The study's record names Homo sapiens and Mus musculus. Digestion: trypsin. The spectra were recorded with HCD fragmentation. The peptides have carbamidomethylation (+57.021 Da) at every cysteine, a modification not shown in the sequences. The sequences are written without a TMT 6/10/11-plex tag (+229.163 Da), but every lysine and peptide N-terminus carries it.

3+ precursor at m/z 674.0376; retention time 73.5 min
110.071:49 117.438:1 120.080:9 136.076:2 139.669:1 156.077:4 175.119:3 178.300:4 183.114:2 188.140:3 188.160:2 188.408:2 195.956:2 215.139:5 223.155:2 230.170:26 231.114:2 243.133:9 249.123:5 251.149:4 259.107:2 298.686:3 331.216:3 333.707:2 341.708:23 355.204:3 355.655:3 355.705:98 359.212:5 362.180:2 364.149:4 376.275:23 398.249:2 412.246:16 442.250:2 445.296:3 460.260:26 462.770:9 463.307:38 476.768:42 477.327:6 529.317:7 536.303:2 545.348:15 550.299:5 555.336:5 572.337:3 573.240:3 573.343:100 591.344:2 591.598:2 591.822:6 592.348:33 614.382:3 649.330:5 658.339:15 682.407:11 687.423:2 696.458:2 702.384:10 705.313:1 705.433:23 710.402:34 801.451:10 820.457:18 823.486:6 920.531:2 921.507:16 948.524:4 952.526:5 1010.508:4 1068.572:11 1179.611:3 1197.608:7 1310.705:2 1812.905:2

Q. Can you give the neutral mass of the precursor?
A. Evaluating 3 × (m/z − 1.00728) gives 2019.091 Da.

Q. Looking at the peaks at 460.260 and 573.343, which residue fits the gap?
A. Here the gap is 113.083, a match for leucine or isoleucine (L/I) with its residue mass of 113.084.

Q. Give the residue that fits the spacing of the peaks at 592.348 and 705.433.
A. Between the peaks lies a gap of 113.085, matching leucine or isoleucine (L/I), for which the residue mass is 113.084.

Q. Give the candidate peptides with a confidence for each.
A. ETLHLEFTDLESK (confidence 99%)

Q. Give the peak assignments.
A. {"y1": 376.275, "y2": 463.307, "y3": 592.348, "y4": 705.433, "y5": 820.457, "y6": 921.507, "y7": 1068.572, "y8": 1197.608, "y9": 1310.705, "b1": 359.212, "b2": 460.260, "b3": 573.343, "b4": 710.402, "b4++": 355.705, "b5": 823.486, "b5++": 412.246, "b6": 952.526, "b6++": 476.768, "b7++": 550.299, "b9++": 658.339, "y2-H2O": 445.296, "y2-H2O++": 223.155, "y4-H2O": 687.423, "y8-H2O": 1179.611, "b2-H2O": 442.250, "b3-H2O": 555.336, "b8-H2O++": 591.822, "b9-H2O++": 649.330, "a1": 331.216, "a3": 545.348, "a4": 682.407, "TL internal": 215.139, "FT-H2O internal": 231.114, "LE internal": 243.133, "FT internal": 249.123, "LH internal": 251.149, "FTD internal": 364.149, "H immonium": 110.071, "F immonium": 120.080, "whole tag": 230.170}